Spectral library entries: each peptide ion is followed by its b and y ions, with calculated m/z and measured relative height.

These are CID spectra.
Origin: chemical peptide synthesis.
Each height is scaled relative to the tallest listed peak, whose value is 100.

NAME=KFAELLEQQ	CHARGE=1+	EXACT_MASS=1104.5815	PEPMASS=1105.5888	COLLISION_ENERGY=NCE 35
| m/z | 相対強度 | 帰属 |
| ----- | ----- | ----- |
| 347.208 | 1 | b3 |
| 404.178 | 2 | y3 |
| 476.250 | 5 | b4 |
| 517.262 | 2 | y4 |
| 589.334 | 17 | b5 |
| 630.346 | 5 | y5 |
| 702.419 | 40 | b6 |
| 759.388 | 3 | y6 |
| 830.425 | 6 | y7 |
| 831.461 | 72 | b7 |
| 959.520 | 100 | b8 |
| 977.494 | 10 | y8 |
//

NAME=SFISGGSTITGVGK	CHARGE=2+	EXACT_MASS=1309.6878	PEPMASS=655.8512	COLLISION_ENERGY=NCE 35
| m/z | 相対強度 | 帰属 |
| ----- | ----- | ----- |
| 204.134 | 10 | y2 |
| 235.108 | 19 | b2 |
| 303.203 | 6 | y3 |
| 338.205 | 1 | y7²⁺ |
| 348.192 | 15 | b3 |
| 360.224 | 8 | y4 |
| 410.232 | 21 | y9²⁺ |
| 435.224 | 24 | b4 |
| 461.272 | 16 | y5 |
| 482.259 | 4 | y11²⁺ |
| 492.245 | 5 | b5 |
| 538.801 | 100 | y12²⁺ |
| 549.267 | 5 | b6 |
| 574.356 | 7 | y6 |
| 612.335 | 6 | y13²⁺ |
| 636.299 | 4 | b7 |
| 675.404 | 10 | y7 |
| 737.346 | 3 | b8 |
| 762.436 | 12 | y8 |
| 819.457 | 18 | y9 |
| 850.430 | 8 | b9 |
| 876.479 | 92 | y10 |
| 951.478 | 5 | b10 |
| 963.511 | 77 | y11 |
| 1008.500 | 2 | b11 |
| 1076.595 | 15 | y12 |
| 1107.568 | 26 | b12 |
| 1164.589 | 3 | b13 |
| 1223.663 | 1 | y13 |
//

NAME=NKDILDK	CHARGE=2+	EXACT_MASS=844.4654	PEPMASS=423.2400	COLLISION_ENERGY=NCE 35
| m/z | 相対強度 | 帰属 |
| ----- | ----- | ----- |
| 147.113 | 20 | y1 |
| 236.132 | 1 | b4²⁺ |
| 243.145 | 16 | b2 |
| 262.140 | 16 | y2 |
| 302.171 | 1 | y5²⁺ |
| 350.187 | 2 | b6²⁺ |
| 358.172 | 22 | b3 |
| 366.219 | 26 | y6²⁺ |
| 375.224 | 19 | y3 |
| 471.256 | 10 | b4 |
| 488.308 | 29 | y4 |
| 584.340 | 13 | b5 |
| 603.335 | 100 | y5 |
| 699.367 | 33 | b6 |
| 731.430 | 10 | y6 |
//